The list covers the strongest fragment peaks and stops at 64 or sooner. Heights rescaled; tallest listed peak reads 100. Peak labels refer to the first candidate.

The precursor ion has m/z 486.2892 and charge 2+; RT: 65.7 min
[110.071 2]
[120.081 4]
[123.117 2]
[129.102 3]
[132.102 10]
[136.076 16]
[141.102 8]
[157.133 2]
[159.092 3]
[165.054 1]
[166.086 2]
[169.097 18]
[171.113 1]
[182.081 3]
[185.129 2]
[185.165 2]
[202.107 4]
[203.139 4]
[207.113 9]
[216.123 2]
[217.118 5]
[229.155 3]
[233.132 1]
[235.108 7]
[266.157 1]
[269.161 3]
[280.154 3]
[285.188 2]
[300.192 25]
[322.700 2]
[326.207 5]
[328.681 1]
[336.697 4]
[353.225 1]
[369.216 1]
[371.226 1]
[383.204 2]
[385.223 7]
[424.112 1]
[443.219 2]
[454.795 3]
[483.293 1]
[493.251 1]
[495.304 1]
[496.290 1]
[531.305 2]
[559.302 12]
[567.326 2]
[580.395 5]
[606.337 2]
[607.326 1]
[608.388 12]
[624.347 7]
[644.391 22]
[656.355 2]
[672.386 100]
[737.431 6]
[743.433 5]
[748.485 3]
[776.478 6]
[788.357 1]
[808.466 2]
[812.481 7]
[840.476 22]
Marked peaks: 132.102 y1 +L; 203.139 y2 +A; 300.192 y3 +P; 559.302 b5; 280.154 b5++; 672.386 b6 +L; 336.697 b6++; 385.223 b7++ +P; 840.476 b8 +A; 185.129 y2-H2O; 495.304 b5-CH4SO; 608.388 b6-CH4SO; 776.478 b8-CH4SO; 233.132 a2; 531.305 a5; 644.391 a6; 812.481 a8; 141.102 int. PA-CO; 169.097 int. PA
Potential peptides:
* M(+15.99)LRAALPAL, weak, 60%
* MGTRLLPAL, weak, 40%
The evidence is split between these peptides.

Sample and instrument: Organism of origin: Homo sapiens. Experimental condition: extract: HLA-I bound peptides (immunoprecipitation). The samples were not digested with a protease. For these measurements the instrument was Orbitrap Fusion Lumos and fragmentation was done by HCD.